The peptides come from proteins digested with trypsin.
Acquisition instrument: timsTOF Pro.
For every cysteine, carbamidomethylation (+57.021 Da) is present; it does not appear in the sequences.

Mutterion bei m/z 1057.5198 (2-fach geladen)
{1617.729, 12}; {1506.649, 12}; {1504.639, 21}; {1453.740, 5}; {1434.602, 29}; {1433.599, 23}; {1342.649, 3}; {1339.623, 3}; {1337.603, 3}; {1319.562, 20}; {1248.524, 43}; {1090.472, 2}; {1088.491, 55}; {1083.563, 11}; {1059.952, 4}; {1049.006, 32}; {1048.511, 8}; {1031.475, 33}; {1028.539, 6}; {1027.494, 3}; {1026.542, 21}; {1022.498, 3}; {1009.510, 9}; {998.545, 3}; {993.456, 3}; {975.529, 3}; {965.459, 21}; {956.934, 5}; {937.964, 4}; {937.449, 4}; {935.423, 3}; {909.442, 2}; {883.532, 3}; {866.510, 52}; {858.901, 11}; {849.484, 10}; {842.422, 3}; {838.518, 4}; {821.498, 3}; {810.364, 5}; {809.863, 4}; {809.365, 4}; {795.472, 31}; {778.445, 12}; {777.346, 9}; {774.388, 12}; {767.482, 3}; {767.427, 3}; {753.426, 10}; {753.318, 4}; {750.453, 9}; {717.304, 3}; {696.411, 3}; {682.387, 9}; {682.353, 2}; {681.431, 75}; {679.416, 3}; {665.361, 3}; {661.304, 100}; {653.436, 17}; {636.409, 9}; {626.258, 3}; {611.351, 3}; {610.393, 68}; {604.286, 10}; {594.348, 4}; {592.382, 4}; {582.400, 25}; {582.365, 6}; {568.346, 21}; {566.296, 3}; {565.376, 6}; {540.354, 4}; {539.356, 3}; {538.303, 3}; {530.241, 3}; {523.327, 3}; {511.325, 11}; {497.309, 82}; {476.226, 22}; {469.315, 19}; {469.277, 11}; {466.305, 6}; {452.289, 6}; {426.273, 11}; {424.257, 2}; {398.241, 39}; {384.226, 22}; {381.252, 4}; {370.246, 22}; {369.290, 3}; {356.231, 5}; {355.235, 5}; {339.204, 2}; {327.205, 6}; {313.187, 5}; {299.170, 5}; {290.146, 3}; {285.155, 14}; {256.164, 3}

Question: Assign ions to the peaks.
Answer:
* 290.146 = y2 +DR
* 476.226 = y3 +W
* 604.286 = y4 +Q
* 661.304 = y5 +G
* 774.388 = y6 +I
* 1031.475 = y8 +PC
* 1088.491 = y9 +G
* 1248.524 = y10 +C
* 1319.562 = y11 +A
* 1433.599 = y12 +N
* 717.304 = y12^2
* 1504.639 = y13 +A
* 1617.729 = y14 +L
* 809.365 = y14^2
* 858.901 = y15^2 +V
* 285.155 = b4
* 398.241 = b5 +I
* 497.309 = b6 +V
* 610.393 = b7 +L
* 681.431 = b8 +A
* 795.472 = b9 +N
* 866.510 = b10 +A
* 1026.542 = b11 +C
* 1083.563 = b12 +G
* 1453.740 = b15 +PCI
* 592.382 = b7-H2O
* 778.445 = b9-NH3
* 849.484 = b10-NH3
* 1009.510 = b11-NH3
* 370.246 = a5
* 469.315 = a6
* 582.400 = a7
* 653.436 = a8
* 767.482 = a9
* 838.518 = a10
* 998.545 = a11
* 1048.511 = precursor-H2O^2
* 1049.006 = precursor-NH3^2
* 299.170 = internal LAN
* 327.205 = internal GGIV
* 809.863 = y14^2 M+1
* 810.364 = y14^2 M+2
* 1434.602 = y12 M+1

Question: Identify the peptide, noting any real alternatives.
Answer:
* GIGGIVLANACGPCIGQWDR 0.99